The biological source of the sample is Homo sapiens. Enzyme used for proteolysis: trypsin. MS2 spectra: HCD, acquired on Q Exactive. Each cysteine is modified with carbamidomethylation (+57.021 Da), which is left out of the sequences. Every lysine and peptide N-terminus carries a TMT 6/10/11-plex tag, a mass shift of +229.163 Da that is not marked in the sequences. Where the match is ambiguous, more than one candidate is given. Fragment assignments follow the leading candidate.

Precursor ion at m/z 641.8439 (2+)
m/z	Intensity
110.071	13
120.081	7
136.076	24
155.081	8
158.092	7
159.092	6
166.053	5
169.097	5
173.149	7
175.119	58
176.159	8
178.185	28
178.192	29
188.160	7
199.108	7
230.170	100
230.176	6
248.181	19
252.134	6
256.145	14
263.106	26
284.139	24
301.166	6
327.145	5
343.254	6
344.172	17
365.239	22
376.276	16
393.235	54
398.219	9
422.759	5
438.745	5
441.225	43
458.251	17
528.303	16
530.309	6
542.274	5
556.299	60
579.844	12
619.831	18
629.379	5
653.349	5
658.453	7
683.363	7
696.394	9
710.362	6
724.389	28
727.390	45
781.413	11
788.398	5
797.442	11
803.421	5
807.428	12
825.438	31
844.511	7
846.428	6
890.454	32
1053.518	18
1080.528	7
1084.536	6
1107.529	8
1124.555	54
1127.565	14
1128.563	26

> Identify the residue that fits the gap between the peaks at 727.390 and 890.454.
Measured gap 163.064 versus residue mass 163.063: a match to tyrosine (Y).

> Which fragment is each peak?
[(175.119, "y1"), (458.251, "y3"), (727.390, "y6"), (890.454, "y7"), (393.235, "b1"), (556.299, "b2"), (653.349, "b3"), (724.389, "b4"), (825.438, "b5"), (158.092, "y1-NH3"), (344.172, "y2-NH3"), (441.225, "y3-NH3"), (542.274, "y4-NH3"), (710.362, "y6-NH3"), (807.428, "b5-H2O"), (365.239, "a1"), (528.303, "a2"), (696.394, "a4"), (797.442, "a5"), (169.097, "int. PA"), (199.108, "int. TP"), (256.145, "int. PW-CO"), (284.139, "int. PW"), (136.076, "Imm-Y"), (159.092, "Imm-W"), (230.170, "whole tag")]

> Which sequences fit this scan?
1. YYPATPWR: high

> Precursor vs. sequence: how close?
Against the calculated m/z of 641.8427, the error is +1.8 ppm.

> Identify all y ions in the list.
y1, y3, y6 and y7.

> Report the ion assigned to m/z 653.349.
Peak m/z 653.349 -> b3: the first 3 residues (YYP), charge 1+.